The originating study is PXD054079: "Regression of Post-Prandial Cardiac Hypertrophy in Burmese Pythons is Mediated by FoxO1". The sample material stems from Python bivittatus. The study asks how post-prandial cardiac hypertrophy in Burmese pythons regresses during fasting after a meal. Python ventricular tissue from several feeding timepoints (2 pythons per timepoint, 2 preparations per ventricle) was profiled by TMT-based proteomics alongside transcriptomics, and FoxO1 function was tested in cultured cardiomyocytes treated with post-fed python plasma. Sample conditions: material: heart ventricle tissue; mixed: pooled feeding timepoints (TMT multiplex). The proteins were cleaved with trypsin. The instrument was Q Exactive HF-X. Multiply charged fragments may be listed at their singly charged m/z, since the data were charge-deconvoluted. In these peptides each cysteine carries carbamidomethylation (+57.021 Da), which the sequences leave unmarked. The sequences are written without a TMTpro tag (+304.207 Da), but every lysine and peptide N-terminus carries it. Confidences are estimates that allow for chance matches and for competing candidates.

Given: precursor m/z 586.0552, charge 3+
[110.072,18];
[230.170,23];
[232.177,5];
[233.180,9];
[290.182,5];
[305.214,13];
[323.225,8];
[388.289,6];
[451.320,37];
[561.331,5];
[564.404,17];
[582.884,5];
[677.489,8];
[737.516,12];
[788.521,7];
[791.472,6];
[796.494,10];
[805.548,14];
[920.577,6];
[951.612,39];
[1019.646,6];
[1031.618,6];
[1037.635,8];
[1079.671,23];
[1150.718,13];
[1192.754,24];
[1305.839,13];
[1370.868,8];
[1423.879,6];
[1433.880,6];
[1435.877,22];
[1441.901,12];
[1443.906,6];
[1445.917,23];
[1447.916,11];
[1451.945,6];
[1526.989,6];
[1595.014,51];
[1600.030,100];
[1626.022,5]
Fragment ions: {"451.320": "y1", "564.404": "y2", "677.489": "y3", "805.548": "y4", "920.577": "y5", "1019.646": "y6", "737.516": "b1", "951.612": "b3", "1079.671": "b4", "1192.754": "b5", "1305.839": "b6", "788.521": "y4-NH3", "305.214": "tag ion"}
Suggested sequence: KVDQLIK
Probability correct: 99%
Alternatives: none in contention
Molecular formula: C62[13C]21H145N13[15N]6O20 | Mass error: -0.1 ppm | Precursor neutral mass: 1755.144 Da